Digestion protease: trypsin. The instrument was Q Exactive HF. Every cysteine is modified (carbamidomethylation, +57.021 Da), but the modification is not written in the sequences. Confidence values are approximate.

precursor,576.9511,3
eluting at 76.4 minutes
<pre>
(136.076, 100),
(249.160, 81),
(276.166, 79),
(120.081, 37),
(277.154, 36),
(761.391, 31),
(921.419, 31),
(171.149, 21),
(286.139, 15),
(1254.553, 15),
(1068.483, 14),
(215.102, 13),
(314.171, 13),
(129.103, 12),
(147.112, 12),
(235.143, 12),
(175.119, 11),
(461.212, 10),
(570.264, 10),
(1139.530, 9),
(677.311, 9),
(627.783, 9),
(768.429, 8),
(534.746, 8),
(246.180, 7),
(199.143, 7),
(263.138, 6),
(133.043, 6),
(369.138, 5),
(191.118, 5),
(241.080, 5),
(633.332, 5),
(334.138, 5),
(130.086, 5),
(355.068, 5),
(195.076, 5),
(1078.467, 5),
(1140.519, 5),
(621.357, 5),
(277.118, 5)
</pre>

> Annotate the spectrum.
- 175.119: y1
- 276.166: y2
- 633.332: y5
- 761.391: y7
- 921.419: y8
- 461.212: y8^2
- 1068.483: y9
- 534.746: y9^2
- 1139.530: y10
- 570.264: y10^2
- 1254.553: y11
- 627.783: y11^2
- 677.311: y12^2
- 277.154: b2
- 249.160: a2
- 171.149: int(VV-28)
- 199.143: int(VV)
- 215.102: int(VD)
- 235.143: int(YV-28)
- 263.138: int(YV)
- 286.139: int(VDA)
- 314.171: int(VVD)
- 334.138: int(DAF)
- 120.081: immonium F
- 133.043: immonium C(cam)
- 136.076: immonium Y

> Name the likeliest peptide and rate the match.
LYVVDAFCGANKDTR
Estimated confidence: confident
Alternatives: none

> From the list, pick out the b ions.
b2.